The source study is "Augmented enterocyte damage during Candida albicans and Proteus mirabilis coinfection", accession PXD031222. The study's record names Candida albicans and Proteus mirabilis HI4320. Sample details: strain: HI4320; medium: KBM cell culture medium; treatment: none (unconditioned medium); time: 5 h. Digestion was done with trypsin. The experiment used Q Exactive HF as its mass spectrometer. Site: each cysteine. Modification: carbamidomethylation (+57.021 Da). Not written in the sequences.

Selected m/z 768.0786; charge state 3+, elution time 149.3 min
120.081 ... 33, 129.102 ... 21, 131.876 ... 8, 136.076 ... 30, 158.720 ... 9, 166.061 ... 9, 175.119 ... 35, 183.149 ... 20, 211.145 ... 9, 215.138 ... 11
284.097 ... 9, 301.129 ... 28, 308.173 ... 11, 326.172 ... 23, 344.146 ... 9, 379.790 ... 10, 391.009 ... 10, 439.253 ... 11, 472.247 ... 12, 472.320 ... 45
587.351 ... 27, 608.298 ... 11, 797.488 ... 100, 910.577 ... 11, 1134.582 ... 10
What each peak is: 797.488 -> y7 | 472.320 -> y4 | 175.119 -> y1 | 136.076 -> imm. Y | 301.129 -> b2 | 587.351 -> y5 | 326.172 -> int. PLD | 183.149 -> int. LP-28 | 439.253 -> int. LPLD | 308.173 -> int. HAV | 910.577 -> y8 | 608.298 -> b5 | 211.145 -> int. LP | 344.146 -> int. DVE
Matches: {"YHAVHINDVEDVLPLDIALR": "90%"}
Modifications: none | Chemical formula: C104H164N28O31 | Theoretical neutral mass: 2301.2117 Da | Matched intensity: 72% | Species: Proteus mirabilis | Order not shown by the fragments: Y1-H2, A3-H5, I6-V12, P14-L15, I17-L19